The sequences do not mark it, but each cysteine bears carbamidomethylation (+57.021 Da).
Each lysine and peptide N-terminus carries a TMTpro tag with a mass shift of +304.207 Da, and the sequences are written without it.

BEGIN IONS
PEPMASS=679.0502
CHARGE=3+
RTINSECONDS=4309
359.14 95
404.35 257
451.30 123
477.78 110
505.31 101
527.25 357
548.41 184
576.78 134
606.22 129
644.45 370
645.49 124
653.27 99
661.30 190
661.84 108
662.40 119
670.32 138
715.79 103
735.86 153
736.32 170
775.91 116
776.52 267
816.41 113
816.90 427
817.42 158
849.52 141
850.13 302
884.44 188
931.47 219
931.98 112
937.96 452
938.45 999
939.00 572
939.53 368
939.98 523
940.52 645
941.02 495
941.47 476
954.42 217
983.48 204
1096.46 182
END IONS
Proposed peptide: VPGRPELQNVGVFYR, probability 90%
Modifications: only the fixed ones | Molecular formula: C87[13C]7H148N24[15N]2O24 | Cleavages seen: 7 of 14 | Protein match: MutT-like domain protein (KY5_0143c, A0A291Q0F8) | Organism: Streptomyces formicae | Measured neutral mass: 2034.129 Da
Identified fragments: 548.41: y9(2+), 661.30: y11(2+), 816.90: y14(2+), 404.35: b1, 940.52: b6, 527.25: b7(2+), 775.91: b12(2+), 849.52: b13(2+), 931.47: b14(2+)

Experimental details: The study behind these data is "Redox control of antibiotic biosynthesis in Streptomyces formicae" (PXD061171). Derived from Streptomyces formicae. Conditions of this sample: material: whole-cell biomass; medium: SFM agar; time: 5 days growth. Proteins were digested with trypsin. Recorded with CID fragmentation (instrument: Orbitrap Eclipse). Low-resolution MS/MS; allow 0.5 m/z on fragment masses.